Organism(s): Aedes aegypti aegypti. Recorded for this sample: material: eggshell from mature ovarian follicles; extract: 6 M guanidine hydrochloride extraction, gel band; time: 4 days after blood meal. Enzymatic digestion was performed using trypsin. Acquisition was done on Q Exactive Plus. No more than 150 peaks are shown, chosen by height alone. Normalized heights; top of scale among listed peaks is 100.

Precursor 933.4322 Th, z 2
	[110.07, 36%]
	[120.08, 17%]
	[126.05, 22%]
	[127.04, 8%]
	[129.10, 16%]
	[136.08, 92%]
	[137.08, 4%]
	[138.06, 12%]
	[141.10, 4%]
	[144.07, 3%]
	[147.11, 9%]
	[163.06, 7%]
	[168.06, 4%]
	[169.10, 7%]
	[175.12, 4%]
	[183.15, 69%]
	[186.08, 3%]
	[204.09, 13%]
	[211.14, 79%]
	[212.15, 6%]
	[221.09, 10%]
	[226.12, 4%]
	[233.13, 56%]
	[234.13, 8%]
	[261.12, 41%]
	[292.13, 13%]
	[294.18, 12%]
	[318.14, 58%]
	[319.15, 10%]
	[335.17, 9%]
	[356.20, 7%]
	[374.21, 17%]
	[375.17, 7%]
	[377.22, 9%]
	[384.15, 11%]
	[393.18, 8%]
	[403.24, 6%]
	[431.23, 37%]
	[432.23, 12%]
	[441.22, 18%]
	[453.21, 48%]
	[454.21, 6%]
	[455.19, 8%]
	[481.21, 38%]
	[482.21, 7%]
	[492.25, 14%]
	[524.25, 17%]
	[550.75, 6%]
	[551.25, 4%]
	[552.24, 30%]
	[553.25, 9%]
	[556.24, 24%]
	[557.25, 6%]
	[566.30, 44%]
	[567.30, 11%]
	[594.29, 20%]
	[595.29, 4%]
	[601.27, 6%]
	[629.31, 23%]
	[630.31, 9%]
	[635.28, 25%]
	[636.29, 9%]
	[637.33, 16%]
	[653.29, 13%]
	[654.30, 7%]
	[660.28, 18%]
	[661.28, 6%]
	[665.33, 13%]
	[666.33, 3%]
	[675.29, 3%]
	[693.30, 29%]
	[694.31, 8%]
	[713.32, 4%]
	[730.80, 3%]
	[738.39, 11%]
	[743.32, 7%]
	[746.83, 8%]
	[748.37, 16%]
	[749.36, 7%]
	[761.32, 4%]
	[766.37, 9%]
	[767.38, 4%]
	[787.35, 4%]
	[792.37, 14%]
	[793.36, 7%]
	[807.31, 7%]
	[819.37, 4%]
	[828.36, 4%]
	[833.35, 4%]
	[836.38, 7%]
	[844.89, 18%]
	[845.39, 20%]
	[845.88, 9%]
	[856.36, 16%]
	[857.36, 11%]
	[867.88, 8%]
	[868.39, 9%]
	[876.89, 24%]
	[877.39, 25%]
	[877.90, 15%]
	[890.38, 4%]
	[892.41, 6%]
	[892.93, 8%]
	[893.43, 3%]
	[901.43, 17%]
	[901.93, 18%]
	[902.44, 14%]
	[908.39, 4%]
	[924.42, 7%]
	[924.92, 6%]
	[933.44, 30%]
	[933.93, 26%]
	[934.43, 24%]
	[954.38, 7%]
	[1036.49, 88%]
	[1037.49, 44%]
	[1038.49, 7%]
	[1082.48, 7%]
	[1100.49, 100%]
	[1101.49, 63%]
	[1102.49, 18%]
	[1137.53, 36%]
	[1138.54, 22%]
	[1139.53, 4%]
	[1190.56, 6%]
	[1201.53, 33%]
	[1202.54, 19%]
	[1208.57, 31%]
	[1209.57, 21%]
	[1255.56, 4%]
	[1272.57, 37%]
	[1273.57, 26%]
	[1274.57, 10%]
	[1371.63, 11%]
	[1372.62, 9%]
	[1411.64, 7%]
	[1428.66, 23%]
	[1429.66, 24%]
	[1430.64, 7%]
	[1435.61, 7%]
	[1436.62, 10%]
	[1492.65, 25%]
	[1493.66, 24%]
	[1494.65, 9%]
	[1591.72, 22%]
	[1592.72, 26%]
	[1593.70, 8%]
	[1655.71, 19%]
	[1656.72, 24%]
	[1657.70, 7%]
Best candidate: LPYGYATPFYHDM[+15.9949]FK
Probability: 0.99
Elemental formula: C91H120N18O23S | Calculated mass: 1864.8494 Da | Explained intensity: 82% | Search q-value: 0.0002
Ion assignments: 110.07 immonium H, 120.08 immonium F, 129.10 y1-H2O, 136.08 immonium Y, 137.08 immonium Y M+1, 147.11 y1, 183.15 a2, 211.14 b2, 212.15 b2 M+1, 221.09 internal YG, 233.13 internal PY-CO, 234.13 internal PY-CO M+1, 261.12 internal PY, 292.13 internal GYA, 294.18 y2, 318.14 internal PYG, 319.15 internal PYG M+1, 356.20 b3-H2O, 374.21 b3, 377.22 y3-CH4SO, 384.15 internal YGY, 393.18 internal GYAT, 403.24 a4, 431.23 b4, 432.23 b4 M+1, 441.22 y3, 455.19 internal YGYA, 481.21 internal PYGY, 482.21 internal PYGY M+1, 492.25 y4-CH4SO, 550.75 y8++, 551.25 y8++ M+1, 552.24 internal PYGYA, 553.25 internal PYGYA M+1, 556.24 y4, 557.25 y4 M+1, 566.30 a5, 567.30 a5 M+1, 594.29 b5, 595.29 b5 M+1, 601.27 y9++, 629.31 y5-CH4SO, 630.31 y5-CH4SO M+1, 637.33 a6, 653.29 internal PYGYAT, 654.30 internal PYGYAT M+1, 660.28 internal PFYHD, 661.28 internal PFYHD M+1, 665.33 b6, 666.33 b6 M+1, 675.29 y5-H2O, 693.30 y5, 694.31 y5 M+1, 713.32 b12++, 746.83 y12++, 748.37 b7-H2O, 749.36 b7-H2O M+1, 766.37 b7, 767.38 b7 M+1, 792.37 y6-CH4SO, 807.31 internal PFYHDM[+15.9949], 828.36 y13++, 844.89 y14-CH4SO++, 845.39 y14-CH4SO++ M+1, 856.36 y6, 857.36 y6 M+1, 867.88 y14-H2O++, 868.39 y14-H2O++ M+1, 876.89 y14++, 877.39 y14++ M+1, 877.90 y14++ M+2, 901.43 precursor-CH4SO++, 901.93 precursor-CH4SO++ M+1, 902.44 precursor-CH4SO++ M+2, 1036.49 y8-CH4SO, 1037.49 y8-CH4SO M+1, 1038.49 y8-CH4SO M+2, 1082.48 y8-H2O, 1100.49 y8, 1101.49 y8 M+1, 1102.49 y8 M+2, 1137.53 y9-CH4SO, 1138.54 y9-CH4SO M+1, 1139.53 y9-CH4SO M+2, 1201.53 y9, 1202.54 y9 M+1, 1208.57 y10-CH4SO, 1209.57 y10-CH4SO M+1, 1272.57 y10, 1273.57 y10 M+1, 1274.57 y10 M+2, 1371.63 y11-CH4SO, 1428.66 y12-CH4SO, 1429.66 y12-CH4SO M+1, 1492.65 y12, 1493.66 y12 M+1, 1494.65 y12 M+2, 1591.72 y13-CH4SO, 1592.72 y13-CH4SO M+1, 1655.71 y13, 1656.72 y13 M+1